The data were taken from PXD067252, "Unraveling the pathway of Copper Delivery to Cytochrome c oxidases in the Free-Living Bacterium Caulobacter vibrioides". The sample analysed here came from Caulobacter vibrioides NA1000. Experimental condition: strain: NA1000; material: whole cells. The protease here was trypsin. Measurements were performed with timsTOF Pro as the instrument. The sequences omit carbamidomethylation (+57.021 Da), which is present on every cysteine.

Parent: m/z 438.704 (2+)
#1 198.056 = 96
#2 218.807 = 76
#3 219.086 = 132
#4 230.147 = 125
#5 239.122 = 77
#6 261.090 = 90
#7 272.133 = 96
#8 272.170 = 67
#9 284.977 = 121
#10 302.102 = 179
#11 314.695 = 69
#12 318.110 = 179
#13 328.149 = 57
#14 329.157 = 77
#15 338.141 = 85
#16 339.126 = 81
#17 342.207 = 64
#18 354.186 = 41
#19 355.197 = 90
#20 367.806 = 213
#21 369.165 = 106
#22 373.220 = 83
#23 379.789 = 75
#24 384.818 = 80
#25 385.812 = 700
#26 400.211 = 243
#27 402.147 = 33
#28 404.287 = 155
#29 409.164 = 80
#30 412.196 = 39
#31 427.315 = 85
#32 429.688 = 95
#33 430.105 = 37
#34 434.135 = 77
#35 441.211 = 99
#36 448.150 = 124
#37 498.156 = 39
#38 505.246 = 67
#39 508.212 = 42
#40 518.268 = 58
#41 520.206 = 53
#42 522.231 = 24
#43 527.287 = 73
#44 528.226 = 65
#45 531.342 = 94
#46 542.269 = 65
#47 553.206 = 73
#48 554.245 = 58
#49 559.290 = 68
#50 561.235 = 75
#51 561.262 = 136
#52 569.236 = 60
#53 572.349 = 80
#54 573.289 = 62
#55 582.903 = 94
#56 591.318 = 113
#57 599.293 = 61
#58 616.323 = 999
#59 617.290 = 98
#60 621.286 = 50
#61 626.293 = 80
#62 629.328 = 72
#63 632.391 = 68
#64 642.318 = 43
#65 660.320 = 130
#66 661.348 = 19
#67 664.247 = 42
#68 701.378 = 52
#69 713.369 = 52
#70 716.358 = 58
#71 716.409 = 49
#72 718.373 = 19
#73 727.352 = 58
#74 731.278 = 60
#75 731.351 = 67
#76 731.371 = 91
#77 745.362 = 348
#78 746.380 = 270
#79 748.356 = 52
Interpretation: MEGWTPR
P(correct): 99%
Molecular formula: C38H57N11O11S; Calculated mass: 875.3960 Da; Intensity explained: 24%; Backbone bonds with an ion: 5 of 6; From protein: Conserved hypothetical membrane protein (CCNA_01289, A0A0H3C7L4); Protein positions: 1-7; Organism: Caulobacter vibrioides; Residues whose order the peaks leave open: P6-R7
Matched peaks: y5 (616.323), y6 (745.362), b3 (318.110), b2 (261.090), y3 (373.220), y4 (559.290), y2 (272.170), y4-NH3 (542.269), y5-NH3 (599.293), y6-H2O (727.352)